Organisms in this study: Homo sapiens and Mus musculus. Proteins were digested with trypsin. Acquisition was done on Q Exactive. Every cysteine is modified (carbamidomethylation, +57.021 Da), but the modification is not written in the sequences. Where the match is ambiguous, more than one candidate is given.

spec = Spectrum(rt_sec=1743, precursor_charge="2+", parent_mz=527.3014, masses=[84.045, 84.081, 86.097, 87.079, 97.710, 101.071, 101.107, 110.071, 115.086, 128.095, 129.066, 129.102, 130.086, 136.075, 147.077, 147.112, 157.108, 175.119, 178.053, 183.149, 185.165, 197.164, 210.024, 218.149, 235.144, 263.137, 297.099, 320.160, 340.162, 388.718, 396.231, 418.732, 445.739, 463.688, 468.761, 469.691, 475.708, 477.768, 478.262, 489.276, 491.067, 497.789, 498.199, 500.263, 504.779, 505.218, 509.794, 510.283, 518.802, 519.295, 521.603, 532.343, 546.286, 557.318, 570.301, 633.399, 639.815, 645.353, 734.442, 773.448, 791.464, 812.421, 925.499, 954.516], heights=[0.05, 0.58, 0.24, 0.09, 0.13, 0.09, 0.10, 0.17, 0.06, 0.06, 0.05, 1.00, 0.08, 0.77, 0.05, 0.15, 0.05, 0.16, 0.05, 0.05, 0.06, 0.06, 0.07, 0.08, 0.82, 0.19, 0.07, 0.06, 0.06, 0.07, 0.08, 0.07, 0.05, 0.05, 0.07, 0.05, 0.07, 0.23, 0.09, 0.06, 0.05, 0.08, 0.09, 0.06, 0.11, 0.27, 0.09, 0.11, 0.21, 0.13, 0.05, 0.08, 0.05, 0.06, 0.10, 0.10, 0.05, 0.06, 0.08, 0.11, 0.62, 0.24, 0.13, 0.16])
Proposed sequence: VYGTTGTKVK
Estimated probability: 99%
Mods: none
Elemental formula: C47H80N12O15
Theoretical neutral mass: 1052.5866 Da
Intensity explained: 57%
Cleavages seen: 6 of 9
Organism: Homo sapiens
Fragment matches:
- 129.102: y1-H2O
- 235.144: a2
- 136.075: imm. Y
- 791.464: y8
- 84.081: imm. K-NH3
- 477.768: y9^2+
- 263.137: b2
- 954.516: y9
- 147.112: y1
- 773.448: y8-H2O
- 633.399: y6
- 101.107: imm. K
- 396.231: y8^2+
- 130.086: y1-NH3
- 734.442: y7
- 532.343: y5
- 468.761: y9-H2O^2+
- 320.160: b3
- 445.739: b9-NH3^2+